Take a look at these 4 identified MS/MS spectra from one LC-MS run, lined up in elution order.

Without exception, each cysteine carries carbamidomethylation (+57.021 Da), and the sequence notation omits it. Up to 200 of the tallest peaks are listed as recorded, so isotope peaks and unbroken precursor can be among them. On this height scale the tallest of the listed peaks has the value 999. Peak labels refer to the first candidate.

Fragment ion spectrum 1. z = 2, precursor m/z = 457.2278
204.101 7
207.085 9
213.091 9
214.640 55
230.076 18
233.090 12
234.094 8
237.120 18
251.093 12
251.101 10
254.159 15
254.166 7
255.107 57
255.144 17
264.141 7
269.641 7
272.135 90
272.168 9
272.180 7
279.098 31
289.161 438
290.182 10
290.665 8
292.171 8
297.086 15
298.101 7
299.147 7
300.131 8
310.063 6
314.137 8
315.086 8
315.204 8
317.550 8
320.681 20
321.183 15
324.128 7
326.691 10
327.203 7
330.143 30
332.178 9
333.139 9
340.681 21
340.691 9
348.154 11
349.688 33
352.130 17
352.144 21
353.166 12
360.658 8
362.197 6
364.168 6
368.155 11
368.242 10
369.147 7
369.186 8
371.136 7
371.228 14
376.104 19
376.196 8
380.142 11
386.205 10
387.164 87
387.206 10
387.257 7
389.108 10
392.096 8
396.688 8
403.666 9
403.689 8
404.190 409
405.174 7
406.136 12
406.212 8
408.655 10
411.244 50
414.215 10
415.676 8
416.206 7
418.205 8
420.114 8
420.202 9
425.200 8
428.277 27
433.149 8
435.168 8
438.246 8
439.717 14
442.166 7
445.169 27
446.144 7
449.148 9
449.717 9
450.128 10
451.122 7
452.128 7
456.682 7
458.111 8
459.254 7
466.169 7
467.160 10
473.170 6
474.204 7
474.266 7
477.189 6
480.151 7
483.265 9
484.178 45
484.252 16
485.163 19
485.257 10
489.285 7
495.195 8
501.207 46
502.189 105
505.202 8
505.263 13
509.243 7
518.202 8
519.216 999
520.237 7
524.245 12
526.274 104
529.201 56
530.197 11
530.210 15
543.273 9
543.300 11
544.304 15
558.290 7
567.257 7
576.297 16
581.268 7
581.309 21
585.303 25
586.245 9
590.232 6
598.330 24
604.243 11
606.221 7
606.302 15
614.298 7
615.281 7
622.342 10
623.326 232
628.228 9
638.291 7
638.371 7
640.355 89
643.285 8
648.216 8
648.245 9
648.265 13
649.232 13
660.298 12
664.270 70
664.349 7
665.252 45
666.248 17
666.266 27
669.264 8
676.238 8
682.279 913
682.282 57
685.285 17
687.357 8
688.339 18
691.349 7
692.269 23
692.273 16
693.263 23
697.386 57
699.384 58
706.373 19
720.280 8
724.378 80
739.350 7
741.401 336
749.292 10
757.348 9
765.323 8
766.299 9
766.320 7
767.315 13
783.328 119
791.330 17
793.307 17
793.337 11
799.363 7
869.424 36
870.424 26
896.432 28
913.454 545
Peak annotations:
255.144,y2-NH3
272.168,y2
320.681,y5++
321.183,y5++ isotope
362.197,y6-H2O++
411.244,y3-NH3
420.202,y7-NH3++
428.277,y3
526.274,y4-NH3
543.300,y4
622.342,y5-H2O
623.326,y5-NH3
640.355,y5
724.378,y6-NH3
739.350,b7
741.401,y6
913.454,precursor
Rank 1: GDTPDRPR (firm, 99%)
Modifications: none | Bond coverage: 6 of 7 | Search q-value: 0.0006 | Measured neutral mass: 912.441 Da
Likely interfering peptide: ETYDDNR, charge 2, m/z 456.69; its peaks: y2 289.161, y3 404.190, y4 519.216, y5 682.282, y6 783.328

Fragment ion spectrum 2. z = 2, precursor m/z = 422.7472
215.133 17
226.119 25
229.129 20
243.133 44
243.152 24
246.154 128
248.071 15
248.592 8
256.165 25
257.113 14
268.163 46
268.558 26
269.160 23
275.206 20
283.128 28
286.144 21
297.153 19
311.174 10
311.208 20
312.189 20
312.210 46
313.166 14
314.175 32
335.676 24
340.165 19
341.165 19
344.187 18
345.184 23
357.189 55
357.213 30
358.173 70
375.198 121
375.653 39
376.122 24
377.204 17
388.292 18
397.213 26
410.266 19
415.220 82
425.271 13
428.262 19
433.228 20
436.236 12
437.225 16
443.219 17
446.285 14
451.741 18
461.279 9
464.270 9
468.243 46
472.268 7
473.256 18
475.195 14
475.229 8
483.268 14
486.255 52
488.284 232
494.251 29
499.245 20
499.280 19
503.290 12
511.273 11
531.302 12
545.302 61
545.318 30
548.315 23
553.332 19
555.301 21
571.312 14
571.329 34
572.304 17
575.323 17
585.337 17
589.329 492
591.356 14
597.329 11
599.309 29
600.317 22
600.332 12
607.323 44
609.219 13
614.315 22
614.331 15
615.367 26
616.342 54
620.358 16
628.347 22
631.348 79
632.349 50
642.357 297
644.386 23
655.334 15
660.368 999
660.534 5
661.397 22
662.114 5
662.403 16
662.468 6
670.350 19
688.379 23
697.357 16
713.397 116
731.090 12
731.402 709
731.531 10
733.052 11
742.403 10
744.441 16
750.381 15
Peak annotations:
229.129,y2-NH3
243.133,IE internal
246.154,y2
256.165,b3
357.189,y3-H2O
357.213,b4
358.173,y3-NH3
375.198,y3
415.220,ATIE internal
488.284,y4
571.312,y5-H2O
572.304,y5-NH3
589.329,y5
642.357,y6-H2O
660.368,y6
713.397,y7-H2O
731.402,y7
Rank 1: LAATIEAR (firm, 99%)
Modifications: none | Bond coverage: 6 of 7 | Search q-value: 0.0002 | Measured neutral mass: 843.480 Da

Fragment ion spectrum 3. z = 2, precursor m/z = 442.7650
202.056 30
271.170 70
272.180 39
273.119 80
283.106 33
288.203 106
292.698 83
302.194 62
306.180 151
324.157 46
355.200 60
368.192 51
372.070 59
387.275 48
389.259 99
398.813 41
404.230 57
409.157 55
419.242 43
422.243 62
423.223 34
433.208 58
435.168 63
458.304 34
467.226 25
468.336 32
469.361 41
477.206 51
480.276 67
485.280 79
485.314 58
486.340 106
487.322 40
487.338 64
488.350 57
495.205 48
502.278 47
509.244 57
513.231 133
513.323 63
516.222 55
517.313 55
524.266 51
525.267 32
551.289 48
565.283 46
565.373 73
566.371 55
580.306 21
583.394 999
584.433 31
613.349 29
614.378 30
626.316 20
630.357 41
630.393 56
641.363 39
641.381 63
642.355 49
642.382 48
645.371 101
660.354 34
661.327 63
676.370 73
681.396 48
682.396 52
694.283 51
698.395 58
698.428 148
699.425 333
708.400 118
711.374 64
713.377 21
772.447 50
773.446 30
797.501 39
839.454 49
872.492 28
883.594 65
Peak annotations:
288.203,y2
387.275,y3
468.336,y4-H2O
486.340,y4
583.394,y5
681.396,y6-NH3
698.428,y6
797.501,y7
Rank 1: SVDPVVLR (firm, 99%)
Modifications: none | Bond coverage: 6 of 7 | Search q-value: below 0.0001 | Measured neutral mass: 883.515 Da

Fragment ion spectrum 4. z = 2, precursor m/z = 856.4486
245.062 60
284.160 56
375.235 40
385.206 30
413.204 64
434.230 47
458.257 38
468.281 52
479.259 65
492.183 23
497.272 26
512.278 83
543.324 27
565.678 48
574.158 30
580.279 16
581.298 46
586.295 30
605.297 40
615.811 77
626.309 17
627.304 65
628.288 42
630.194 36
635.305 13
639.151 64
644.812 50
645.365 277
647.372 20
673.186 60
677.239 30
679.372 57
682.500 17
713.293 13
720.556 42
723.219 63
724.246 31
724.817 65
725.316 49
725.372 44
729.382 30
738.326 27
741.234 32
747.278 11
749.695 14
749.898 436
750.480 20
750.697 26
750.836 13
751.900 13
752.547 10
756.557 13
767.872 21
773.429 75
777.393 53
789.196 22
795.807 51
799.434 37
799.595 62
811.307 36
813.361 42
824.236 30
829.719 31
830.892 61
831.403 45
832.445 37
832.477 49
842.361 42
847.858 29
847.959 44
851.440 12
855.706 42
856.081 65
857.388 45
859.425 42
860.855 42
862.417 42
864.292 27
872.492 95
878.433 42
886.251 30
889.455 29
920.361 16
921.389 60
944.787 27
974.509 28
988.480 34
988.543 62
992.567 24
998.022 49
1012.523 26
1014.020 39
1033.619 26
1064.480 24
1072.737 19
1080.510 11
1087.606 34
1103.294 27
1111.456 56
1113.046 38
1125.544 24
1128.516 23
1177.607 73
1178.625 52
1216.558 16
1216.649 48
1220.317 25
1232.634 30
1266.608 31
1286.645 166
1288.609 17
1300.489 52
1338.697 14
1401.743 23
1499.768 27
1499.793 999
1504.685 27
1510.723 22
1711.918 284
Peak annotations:
375.235,y3
479.259,b5-H2O
497.272,b5
626.309,b6
645.365,y6
725.372,b7
749.898,y14++
773.429,y7
799.434,y15++
872.492,y8
1401.743,y13
Rank 1: NVPSVEVDVQGNVSLR (firm, 99%)
Modifications: none | Bond coverage: 10 of 15 | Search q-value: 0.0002 | Measured neutral mass: 1710.883 Da

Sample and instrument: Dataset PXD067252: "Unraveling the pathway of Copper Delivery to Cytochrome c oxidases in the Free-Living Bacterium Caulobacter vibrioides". Species of origin: Caulobacter vibrioides NA1000. Experimental condition: strain: NA1000; material: whole cells. Digestion of the proteins employed trypsin. Acquisition was done on timsTOF Pro.